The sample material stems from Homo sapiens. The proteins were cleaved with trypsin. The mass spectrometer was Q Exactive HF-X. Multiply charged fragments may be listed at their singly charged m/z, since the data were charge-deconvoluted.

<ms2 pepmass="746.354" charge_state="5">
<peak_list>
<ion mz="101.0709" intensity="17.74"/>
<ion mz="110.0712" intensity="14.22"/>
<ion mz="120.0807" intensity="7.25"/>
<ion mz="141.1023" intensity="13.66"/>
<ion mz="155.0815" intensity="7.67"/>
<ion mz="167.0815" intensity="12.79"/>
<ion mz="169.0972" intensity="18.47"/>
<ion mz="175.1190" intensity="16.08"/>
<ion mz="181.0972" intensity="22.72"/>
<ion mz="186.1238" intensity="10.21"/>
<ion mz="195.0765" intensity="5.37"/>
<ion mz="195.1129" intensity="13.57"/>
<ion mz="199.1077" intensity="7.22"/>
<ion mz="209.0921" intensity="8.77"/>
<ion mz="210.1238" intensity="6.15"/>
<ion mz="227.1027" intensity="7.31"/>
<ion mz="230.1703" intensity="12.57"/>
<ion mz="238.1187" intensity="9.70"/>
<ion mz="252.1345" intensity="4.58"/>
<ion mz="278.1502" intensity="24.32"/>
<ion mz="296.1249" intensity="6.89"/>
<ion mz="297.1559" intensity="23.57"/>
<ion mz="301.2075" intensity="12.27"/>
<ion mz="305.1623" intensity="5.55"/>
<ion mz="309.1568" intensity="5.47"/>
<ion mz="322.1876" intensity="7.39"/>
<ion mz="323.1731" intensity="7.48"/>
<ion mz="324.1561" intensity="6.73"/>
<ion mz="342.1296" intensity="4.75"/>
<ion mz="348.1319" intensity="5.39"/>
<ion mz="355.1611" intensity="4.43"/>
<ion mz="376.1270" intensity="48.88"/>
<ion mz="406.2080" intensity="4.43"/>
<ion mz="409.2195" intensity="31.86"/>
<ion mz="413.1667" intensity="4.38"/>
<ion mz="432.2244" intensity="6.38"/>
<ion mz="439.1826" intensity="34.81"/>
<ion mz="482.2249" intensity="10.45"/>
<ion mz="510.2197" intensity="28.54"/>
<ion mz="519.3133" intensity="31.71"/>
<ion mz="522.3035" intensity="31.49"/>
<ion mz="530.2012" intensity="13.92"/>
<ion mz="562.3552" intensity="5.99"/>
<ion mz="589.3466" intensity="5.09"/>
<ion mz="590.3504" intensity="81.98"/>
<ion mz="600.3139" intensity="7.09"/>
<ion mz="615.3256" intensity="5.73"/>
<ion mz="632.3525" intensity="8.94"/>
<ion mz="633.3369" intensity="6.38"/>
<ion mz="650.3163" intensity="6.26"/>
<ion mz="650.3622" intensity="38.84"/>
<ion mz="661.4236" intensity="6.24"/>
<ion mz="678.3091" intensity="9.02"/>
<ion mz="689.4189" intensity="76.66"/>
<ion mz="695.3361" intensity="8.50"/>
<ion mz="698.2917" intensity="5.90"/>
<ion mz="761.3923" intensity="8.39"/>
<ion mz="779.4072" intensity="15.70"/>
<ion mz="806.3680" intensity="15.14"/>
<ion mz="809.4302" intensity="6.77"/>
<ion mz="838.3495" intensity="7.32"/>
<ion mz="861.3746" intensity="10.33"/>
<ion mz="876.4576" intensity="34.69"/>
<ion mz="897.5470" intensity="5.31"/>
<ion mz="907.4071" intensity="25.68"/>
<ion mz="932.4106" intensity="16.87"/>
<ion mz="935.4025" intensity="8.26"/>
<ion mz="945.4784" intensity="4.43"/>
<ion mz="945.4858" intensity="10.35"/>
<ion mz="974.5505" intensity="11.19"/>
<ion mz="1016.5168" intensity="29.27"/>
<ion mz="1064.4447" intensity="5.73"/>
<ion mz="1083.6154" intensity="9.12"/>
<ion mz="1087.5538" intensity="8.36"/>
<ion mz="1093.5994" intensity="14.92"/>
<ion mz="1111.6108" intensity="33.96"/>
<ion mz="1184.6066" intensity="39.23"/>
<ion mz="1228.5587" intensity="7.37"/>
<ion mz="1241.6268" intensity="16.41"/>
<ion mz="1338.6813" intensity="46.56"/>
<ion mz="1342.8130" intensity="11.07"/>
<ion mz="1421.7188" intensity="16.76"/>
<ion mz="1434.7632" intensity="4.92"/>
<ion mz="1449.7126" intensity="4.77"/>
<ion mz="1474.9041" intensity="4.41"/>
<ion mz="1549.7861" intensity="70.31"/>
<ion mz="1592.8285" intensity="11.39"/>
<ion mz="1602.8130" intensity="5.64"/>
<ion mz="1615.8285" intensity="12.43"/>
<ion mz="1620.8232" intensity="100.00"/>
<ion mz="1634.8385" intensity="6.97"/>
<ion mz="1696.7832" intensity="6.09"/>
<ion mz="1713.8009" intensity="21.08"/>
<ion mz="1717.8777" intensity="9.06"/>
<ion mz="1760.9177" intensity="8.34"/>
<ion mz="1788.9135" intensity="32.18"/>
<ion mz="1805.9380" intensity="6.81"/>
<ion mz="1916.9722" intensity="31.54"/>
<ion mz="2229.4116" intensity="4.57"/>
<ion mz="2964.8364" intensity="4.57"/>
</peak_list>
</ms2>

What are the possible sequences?
[TMT6plex]-AFAAVPTSHPPEDAPAQPPT[Phospho]PGPAAS[Phospho]PEQLSFR
Confidence: secure

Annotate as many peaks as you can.
ion	m/z
y1	175.1190
y2	322.1876
y3	409.2195
y4	522.3035
y5	650.3622
y6	779.4072
y7	876.4576
b1	301.2075
b3	519.3133
b4	590.3504
b5	689.4189
b8	974.5505
b9	1111.6108
b12	1434.7632
b13	1549.7861
b14	1620.8232
b15	1717.8777
b16	1788.9135
b17	1916.9722
y2-NH3	305.1623
y5-H2O	632.3525
y5-NH3	633.3369
y6-H2O	761.3923
y8-H3PO4	945.4784
y9-H3PO4	1016.5168
y10-H3PO4	1087.5538
y11-H3PO4	1184.6066
y12-H3PO4	1241.6268
y13-H3PO4	1338.6813
y16-H3PO4	1713.8009
b9-H2O	1093.5994
b14-H2O	1602.8130
a4	562.3552
a5	661.4236
a9	1083.6154
a14	1592.8285
a16	1760.9177
internal AP-CO	141.1023
internal PG	155.0815
internal AP	169.0972
internal PT-H2O	181.0972
internal PP	195.1129
internal PT	199.1077
internal PE-H2O	209.0921
internal PE	227.1027
internal PGP	252.1345
internal PAQ	297.1559
internal QPP	323.1731
internal PPE	324.1561
internal PED	342.1296
internal PEQ	355.1611
internal PPT[Phospho]	376.1270
internal PEDA	413.1667
internal PPED	439.1826
internal PPEDA	510.2197
internal PPT[Phospho]PG	530.2012
Q immonium	101.0709
H immonium	110.0712
F immonium	120.0807
cleaved tag	230.1703

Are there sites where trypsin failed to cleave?
Missed sites: 0.

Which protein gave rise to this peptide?
Protein scribble homolog (SCRIB, Q14160), residues 1323 to 1355.